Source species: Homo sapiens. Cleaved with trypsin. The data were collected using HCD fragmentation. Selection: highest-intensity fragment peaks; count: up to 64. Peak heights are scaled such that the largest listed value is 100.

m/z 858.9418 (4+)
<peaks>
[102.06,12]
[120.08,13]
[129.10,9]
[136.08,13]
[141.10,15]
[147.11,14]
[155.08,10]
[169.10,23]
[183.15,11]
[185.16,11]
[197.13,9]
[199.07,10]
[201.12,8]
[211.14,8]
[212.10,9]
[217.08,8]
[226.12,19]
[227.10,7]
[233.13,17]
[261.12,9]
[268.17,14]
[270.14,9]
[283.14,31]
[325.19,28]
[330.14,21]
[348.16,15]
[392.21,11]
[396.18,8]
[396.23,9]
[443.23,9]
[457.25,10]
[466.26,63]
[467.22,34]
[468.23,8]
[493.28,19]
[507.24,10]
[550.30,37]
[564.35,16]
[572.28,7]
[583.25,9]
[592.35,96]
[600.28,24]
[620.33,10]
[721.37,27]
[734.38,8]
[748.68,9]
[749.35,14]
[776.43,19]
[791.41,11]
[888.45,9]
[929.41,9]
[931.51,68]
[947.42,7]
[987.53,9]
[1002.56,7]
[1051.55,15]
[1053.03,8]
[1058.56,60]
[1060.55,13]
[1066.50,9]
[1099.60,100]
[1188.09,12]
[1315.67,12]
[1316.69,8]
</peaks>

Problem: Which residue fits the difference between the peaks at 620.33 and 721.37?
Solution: Between the peaks lies a gap of 101.04, matching threonine (T), for which the residue mass is 101.05.

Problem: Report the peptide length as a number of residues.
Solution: Its length is 35 residues.

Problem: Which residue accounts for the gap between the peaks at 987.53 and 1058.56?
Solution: Delta = 71.03; match: alanine (A) (residue mass 71.04).

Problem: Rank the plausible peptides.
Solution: PVAPQVPSPGGAPGQGPYPYSLSEPAPLTLDTSGK
Probability: 0.99

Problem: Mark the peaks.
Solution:
- y1, 147.11
- y4, 392.21
- y5, 507.24
- y6, 620.33
- y7, 721.37
- y9, 931.51
- y9^2, 466.26
- y10, 1002.56
- y11, 1099.60
- y11^2, 550.30
- y13, 1315.67
- y17^2, 888.45
- y23^2, 1188.09
- b2, 197.13
- b3, 268.17
- b5, 493.28
- b6, 592.35
- b8, 776.43
- b11, 987.53
- b12, 1058.56
- y1-H2O, 129.10
- y9-H2O^2, 457.25
- a6, 564.35
- int. AP-CO, 141.10
- int. PG, 155.08
- int. AP, 169.10
- int. PL-CO, 183.15
- int. SE-H2O, 199.07
- int. SL, 201.12
- int. PL, 211.14
- int. PGG, 212.10
- int. SE, 217.08
- int. PQ, 226.12
- int. EP, 227.10
- int. PY-CO, 233.13
- int. PY, 261.12
- int. PGQ, 283.14
- int. PQV, 325.19
- int. PYS-H2O, 330.14
- int. PYS, 348.16
- int. PGQGPY, 600.28
- imm(E), 102.06
- imm(Y), 136.08

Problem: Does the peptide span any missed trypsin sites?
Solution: No, none.